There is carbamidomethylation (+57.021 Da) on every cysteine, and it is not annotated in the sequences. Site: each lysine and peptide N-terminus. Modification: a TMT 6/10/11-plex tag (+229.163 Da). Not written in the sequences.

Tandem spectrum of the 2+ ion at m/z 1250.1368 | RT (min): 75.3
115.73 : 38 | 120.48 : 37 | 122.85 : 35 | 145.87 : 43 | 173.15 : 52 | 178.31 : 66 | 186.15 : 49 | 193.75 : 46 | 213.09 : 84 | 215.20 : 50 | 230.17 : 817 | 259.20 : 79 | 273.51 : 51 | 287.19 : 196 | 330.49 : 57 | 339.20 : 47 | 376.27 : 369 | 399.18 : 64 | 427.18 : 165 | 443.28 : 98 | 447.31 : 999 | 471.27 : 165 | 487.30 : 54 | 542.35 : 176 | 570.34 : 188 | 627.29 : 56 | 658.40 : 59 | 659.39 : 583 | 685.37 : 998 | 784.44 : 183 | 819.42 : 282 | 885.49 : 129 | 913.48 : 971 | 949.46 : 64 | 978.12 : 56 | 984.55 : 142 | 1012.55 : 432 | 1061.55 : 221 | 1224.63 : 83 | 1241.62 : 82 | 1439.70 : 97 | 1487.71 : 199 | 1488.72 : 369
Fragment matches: 376.27 y1; 447.31 y2; 659.39 y4; 819.42 y5; 1061.55 y7; 1487.71 y11; 287.19 b1; 471.27 b3; 570.34 b4; 685.37 b5; 784.44 b6; 913.48 b7; 1012.55 b8; 1224.63 b10; 259.20 a1; 443.28 a3; 542.35 a4; 885.49 a7; 984.55 a8; 1241.62 prec-NH3²⁺; 213.09 internal PD; 427.18 internal PDVD; 230.17 cleaved tag
Interpretation: GPSVDVEVPDVDLECPDAK
Certainty: very high, 99%
Also possible: nothing close
PTMs: only the fixed ones
Elemental formula: C102[13C]8H177N23[15N]2O38S
Explained intensity: 85%
Bonds covered: 13 of 18
Precursor neutral mass: 2498.259 Da
Order not fixed by the main ion series: P2-S3, P9-D10, V11-D12, L13-E14, P16-D17

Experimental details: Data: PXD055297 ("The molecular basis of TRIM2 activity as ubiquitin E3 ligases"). Species listed for the study: Homo sapiens and Mus musculus. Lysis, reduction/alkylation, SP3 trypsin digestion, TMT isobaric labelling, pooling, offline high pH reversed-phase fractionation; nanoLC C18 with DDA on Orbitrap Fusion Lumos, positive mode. Sample details: method: TMT isobaric labelling, high pH reversed-phase fractionation, nanoLC-MS/MS DDA; fraction: fraction 7. Enzyme used for proteolysis: trypsin. The technique used to fragment the peptides was HCD.